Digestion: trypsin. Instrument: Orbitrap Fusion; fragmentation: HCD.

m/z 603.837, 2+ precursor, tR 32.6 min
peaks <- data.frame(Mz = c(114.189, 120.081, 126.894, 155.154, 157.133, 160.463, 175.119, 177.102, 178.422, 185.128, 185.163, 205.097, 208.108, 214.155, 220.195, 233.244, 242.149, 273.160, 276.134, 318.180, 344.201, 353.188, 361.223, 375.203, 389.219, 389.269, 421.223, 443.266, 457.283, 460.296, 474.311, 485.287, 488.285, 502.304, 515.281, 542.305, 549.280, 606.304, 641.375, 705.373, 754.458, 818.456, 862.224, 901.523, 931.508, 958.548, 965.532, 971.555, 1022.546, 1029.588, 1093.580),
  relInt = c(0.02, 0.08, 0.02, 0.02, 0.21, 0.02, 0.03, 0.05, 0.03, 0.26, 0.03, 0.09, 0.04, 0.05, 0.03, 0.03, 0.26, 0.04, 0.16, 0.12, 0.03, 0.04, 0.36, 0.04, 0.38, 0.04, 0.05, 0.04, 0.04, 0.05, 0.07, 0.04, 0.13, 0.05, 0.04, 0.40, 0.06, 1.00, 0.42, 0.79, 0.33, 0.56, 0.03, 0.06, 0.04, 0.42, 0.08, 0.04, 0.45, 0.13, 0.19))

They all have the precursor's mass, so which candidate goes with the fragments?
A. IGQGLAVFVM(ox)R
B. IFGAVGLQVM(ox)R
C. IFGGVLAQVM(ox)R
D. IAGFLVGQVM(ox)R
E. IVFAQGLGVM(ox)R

The answer is D.

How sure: high
Peak assignments: 120.081 immonium F; 157.133 a2; 175.119 y1; 177.102 GF-CO internal; 185.128 b2; 205.097 GF internal; 214.155 a3; 242.149 b3; 276.134 AGF internal; 318.180 GFL internal; 353.188 y6^2+; 361.223 a4; 389.219 b4; 421.223 y3; 485.287 y4-CH4SO; 502.304 b5; 542.305 y5-CH4SO; 549.280 y4; 606.304 y5; 641.375 y6-CH4SO; 705.373 y6; 754.458 y7-CH4SO; 818.456 y7; 901.523 y8-CH4SO; 958.548 y9-CH4SO; 965.532 y8; 1022.546 y9; 1029.588 y10-CH4SO; 1093.580 y10